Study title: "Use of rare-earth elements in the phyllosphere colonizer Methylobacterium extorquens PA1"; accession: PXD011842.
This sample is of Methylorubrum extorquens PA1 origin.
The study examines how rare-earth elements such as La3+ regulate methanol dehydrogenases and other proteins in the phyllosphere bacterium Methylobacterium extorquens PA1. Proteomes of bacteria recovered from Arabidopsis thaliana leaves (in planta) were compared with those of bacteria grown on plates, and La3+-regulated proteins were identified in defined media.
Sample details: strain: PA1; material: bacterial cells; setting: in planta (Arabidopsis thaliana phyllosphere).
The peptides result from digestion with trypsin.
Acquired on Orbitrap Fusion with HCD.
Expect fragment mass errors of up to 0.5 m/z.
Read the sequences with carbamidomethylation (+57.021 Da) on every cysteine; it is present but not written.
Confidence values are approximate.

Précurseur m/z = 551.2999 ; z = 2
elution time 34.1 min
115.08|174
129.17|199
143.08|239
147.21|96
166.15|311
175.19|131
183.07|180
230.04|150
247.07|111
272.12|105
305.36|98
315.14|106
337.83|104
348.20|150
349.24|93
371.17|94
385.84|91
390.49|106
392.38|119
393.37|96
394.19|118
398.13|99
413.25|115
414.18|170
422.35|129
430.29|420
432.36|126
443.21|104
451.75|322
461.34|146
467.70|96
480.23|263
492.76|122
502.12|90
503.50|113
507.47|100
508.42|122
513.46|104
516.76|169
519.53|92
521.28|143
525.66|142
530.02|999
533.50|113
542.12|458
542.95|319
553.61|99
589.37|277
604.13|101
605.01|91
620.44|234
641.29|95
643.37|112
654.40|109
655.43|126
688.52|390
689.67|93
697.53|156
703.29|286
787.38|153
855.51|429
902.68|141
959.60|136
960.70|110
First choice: (carb)-VGDVVKEGQK - leaning
Precursor neutral mass: 1100.585 Da
Fragment annotation: {"115.08": "a1", "143.08": "b1", "147.21": "y1", "315.14": "b3", "414.18": "b4", "451.75": "y8^2+", "461.34": "y4", "480.23": "y9^2+", "513.46": "b5", "542.12": "prec-H2O^2+", "589.37": "y5", "641.29": "b6", "688.52": "y6", "689.67": "y6 isotope", "787.38": "y7", "902.68": "y8", "959.60": "y9"}